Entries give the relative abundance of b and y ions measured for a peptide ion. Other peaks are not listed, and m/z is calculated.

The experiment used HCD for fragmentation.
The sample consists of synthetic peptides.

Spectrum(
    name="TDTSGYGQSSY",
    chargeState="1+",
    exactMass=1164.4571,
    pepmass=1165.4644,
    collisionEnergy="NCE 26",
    masses=[182.0812,217.0819,269.1132,318.1296,356.1452,405.1616,462.1831,484.2038,541.2253,625.2464,682.2679,704.2886,761.3101,810.3264,848.3421,897.3585,949.3898,984.3905,1064.4167],
    heights=[4,4,6,6,21,5,17,21,43,92,33,42,61,100,35,68,37,27,2],
    ann=["y1","b2","y2","b3","y3","b4","b5","y4","y5","b6","b7","y6","y7","b8","y8","b9","y9","b10","y10"]
)

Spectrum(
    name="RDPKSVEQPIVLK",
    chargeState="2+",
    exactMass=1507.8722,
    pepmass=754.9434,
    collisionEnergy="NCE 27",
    masses=[147.1128,260.1969,272.1353,359.2653,470.7460,497.2831,519.2723,569.4021,575.8144,619.3793,625.3486,681.8906,683.3835,697.4607,812.4261,826.5033,940.4847,1012.6037,1150.6215,1237.7515,1249.6899,1352.7784,1362.7739],
    heights=[20,43,85,30,9,9,14,30,45,5,100,70,7,8,20,6,42,5,32,49,45,4,13],
    ann=["y1","y2","b2","y3","b8^2+","b4","b9^2+","y5","b10^2+","y11^2+","b11^2+","b12^2+","b6","y6","b7","y7","b8","y9","b10","y11","b11","y12","b12"]
)

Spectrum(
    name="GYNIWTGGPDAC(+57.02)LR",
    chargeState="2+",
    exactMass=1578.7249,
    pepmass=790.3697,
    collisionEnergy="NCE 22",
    masses=[175.1190,221.0921,288.2030,335.1350,448.2191,519.2708,566.7639,623.3058,634.2977,634.2984,680.3273,731.3505,735.3461,761.8590,788.3719,792.3675,845.3934,849.3890,946.4411,946.4418,1061.4686,1132.5059,1132.5204,1245.6045,1292.5365,1359.6473,1405.6205],
    heights=[4,5,2,51,43,5,7,4,21,21,6,18,19,1,23,6,73,6,90,90,1,100,100,10,1,2,1],
    ann=["y1","b2","y2","b3","b4","y4","y10^2+","y11^2+","y5","b5","y12^2+","y6","b6","y13^2+","y7","b7","y8","b8","y9","b9","b10","b11","y10","y11","b12","y12","b13"]
)

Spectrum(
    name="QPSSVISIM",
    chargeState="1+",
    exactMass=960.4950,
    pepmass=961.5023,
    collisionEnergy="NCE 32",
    masses=[226.1186,263.1424,313.1506,400.1827,499.2511,612.3351,699.3672],
    heights=[25,26,29,27,100,51,18],
    ann=["b2","y2","b3","b4","b5","b6","b7"]
)

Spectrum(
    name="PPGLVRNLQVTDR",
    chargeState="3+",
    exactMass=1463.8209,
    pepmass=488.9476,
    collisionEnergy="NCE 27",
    masses=[175.1190,195.1128,252.1343,310.6976,365.2183,367.7190,391.1936,424.2610,488.2903,490.2620,501.2780,537.8246,550.8122,588.3484,607.3542,618.3206,635.8649,645.8619,684.3913,731.4046,845.4476],
    heights=[5,1,1,1,1,1,1,1,4,3,1,1,2,1,3,1,23,7,100,1,1],
    ann=["y1","b2","b3","b6^2+","b4","b7^2+","y3","b8^2+","b9^2+","y4","y8^2+","b10^2+","y9^2+","b11^2+","y10^2+","y5","y11^2+","b12^2+","y12^2+","y6","y7"]
)

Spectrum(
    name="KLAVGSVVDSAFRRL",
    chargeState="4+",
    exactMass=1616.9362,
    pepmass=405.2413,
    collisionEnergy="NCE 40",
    masses=[132.1019,222.6557,242.1863,288.2030,296.1899,313.2234,331.7085,375.2245,412.2918,432.7379,469.3133,482.2722,531.8063,556.3453,603.8331,655.4138,749.4417,864.4686],
    heights=[8,1,5,7,8,20,5,100,8,58,12,73,13,20,5,4,1,1],
    ann=["y1","y3^2+","b2","y2","y4^2+","b3","y5^2+","y6^2+","b4","y7^2+","b5","y8^2+","y9^2+","b6","y11^2+","b7","y6","y7"]
)

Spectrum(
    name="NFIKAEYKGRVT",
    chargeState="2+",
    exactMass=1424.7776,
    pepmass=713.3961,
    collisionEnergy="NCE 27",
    masses=[120.0655,262.1186,375.2027,432.2565,526.2984,560.3515,574.3348,582.8404,604.3328,653.8669,656.3746,723.4148,852.4574,866.4407,923.4945,1051.5895,1164.6736],
    heights=[4,57,52,23,27,13,13,39,29,30,13,25,36,8,100,85,20],
    ann=["y1","b2","b3","y4","y9^2+","y5","b5","y10^2+","b10^2+","b11^2+","y11^2+","y6","y7","b7","y8","y9","y10"]
)

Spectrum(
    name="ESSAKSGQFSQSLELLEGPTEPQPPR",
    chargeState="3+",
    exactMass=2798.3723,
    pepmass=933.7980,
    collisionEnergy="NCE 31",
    masses=[175.1190,217.0819,272.1717,297.6715,304.1139,369.2245,375.1510,461.2431,489.7538,497.2831,503.2460,505.2329,554.2751,569.2622,590.2780,594.3358,610.8171,612.7782,647.2995,667.3591,669.3203,723.3784,733.8416,775.3581,790.3835,824.4261,921.4789,978.5003,1009.4585,1107.5430,1137.5171,1220.6270,1224.5491,1333.7111,1337.6332,1462.7537,1466.6758,1575.8376,1579.7599,1692.8439,1821.8865],
    heights=[5,2,3,3,2,37,3,13,4,2,3,1,3,4,4,70,1,12,3,2,4,8,18,6,6,7,63,100,4,51,6,20,3,9,3,5,6,1,4,1,1],
    ann=["y1","b2","y2","y5^2+","b3","y3","b4","y8^2+","y9^2+","y4","b5","b10^2+","y10^2+","b11^2+","b6","y5","y11^2+","b12^2+","b7","y12^2+","b13^2+","y6","b14^2+","b8","b15^2+","y7","y8","y9","b10","y10","b11","y11","b12","y12","b13","y13","b14","y14","b15","b16","b17"]
)